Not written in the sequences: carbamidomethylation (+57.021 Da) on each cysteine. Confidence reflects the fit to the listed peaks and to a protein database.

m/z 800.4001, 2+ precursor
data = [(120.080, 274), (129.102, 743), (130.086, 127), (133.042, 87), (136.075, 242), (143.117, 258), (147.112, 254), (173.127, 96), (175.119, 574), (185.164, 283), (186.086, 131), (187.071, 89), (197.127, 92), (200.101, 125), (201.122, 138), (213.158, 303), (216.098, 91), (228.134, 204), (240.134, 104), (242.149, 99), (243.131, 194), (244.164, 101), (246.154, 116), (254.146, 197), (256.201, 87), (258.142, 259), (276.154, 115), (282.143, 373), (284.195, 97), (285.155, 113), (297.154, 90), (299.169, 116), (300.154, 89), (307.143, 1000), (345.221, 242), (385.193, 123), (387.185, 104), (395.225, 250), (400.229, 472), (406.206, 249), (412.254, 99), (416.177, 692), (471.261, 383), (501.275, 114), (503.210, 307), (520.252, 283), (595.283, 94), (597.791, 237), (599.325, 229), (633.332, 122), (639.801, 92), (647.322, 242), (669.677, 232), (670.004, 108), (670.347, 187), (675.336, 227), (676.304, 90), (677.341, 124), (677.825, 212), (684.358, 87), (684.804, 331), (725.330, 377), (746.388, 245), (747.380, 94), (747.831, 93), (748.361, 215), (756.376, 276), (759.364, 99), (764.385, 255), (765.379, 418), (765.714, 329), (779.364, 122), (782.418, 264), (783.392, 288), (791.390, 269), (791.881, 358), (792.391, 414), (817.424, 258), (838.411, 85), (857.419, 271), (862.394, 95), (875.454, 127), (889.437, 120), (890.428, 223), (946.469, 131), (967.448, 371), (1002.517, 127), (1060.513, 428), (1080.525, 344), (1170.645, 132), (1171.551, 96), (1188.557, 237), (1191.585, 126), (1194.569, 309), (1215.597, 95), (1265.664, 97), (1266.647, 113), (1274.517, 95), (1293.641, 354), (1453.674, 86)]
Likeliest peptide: NNRPQDLEINVCK - almost certain, 99%
PTMs: only the fixed ones
Bonds covered: 8 of 12
Matched peaks: 307.143 y2 | 129.102 y1-H2O | 725.330 b6 | 967.448 b8 | 791.881 p-NH3++ | 1293.641 b11 | 1080.525 b9 | 1194.569 b10 | 520.252 y4 | 791.390 p-H2O++ | 147.112 y1 | 406.206 y3 | 647.322 b11++ | 597.791 b10++ | 677.825 y11-NH3++ | 875.454 y7 | 130.086 y1-NH3 | 677.341 y11-H2O++ | 385.193 b3 | 633.332 y5 | 1215.597 y10 | 133.042 imm(C(cam)) | 1453.674 b12 | 838.411 b7

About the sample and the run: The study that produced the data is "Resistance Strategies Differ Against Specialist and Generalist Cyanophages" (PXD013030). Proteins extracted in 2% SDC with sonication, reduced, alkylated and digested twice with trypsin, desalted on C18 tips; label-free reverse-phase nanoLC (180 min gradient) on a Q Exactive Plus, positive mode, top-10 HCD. The sample: organism: Synechococcus; treatment: cyanophage infection. Digestion: trypsin. Fragmentation was carried out by HCD.